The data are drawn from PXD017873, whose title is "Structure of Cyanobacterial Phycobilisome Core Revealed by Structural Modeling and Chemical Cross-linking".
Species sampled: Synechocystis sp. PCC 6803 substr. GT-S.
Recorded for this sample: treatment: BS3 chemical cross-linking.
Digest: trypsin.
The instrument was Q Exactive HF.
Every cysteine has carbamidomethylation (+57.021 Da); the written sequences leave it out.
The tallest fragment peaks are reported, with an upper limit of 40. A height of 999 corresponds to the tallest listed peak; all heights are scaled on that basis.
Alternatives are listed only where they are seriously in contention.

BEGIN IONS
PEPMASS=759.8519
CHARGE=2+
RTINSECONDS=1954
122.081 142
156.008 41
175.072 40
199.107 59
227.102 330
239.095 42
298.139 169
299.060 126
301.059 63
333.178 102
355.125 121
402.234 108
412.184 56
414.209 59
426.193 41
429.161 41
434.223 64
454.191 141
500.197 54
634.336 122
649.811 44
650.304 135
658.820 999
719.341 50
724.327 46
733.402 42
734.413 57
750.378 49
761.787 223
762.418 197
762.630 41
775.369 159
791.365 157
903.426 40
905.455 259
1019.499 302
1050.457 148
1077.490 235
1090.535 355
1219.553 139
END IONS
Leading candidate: DSPEANGDVSLTGEK
Conf.: firm
PTMs: none
Calculated mass: 1517.6845 Da
Mass error: +3.1 ppm
Matched intensity: 57%
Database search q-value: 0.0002
Taxon: Synechocystis sp.
Observed mass: 1517.689 Da
Residues the ladder does not order: D1-S2, P3-E4, G7-D8, S10-L11, G13-K15
Annotated peaks: 333.18 (y3), 434.22 (y4), 634.34 (y6), 733.40 (y7), 905.46 (y9), 1019.50 (y10), 1090.54 (y11), 658.82 (y13++), 429.16 (b4), 500.20 (b5), 649.81 (y13-H2O++), 650.30 (y13-NH3++), 175.07 (a2), 199.11 (PE-CO internal), 227.10 (PE internal), 298.14 (PEA internal), 412.18 (PEAN internal)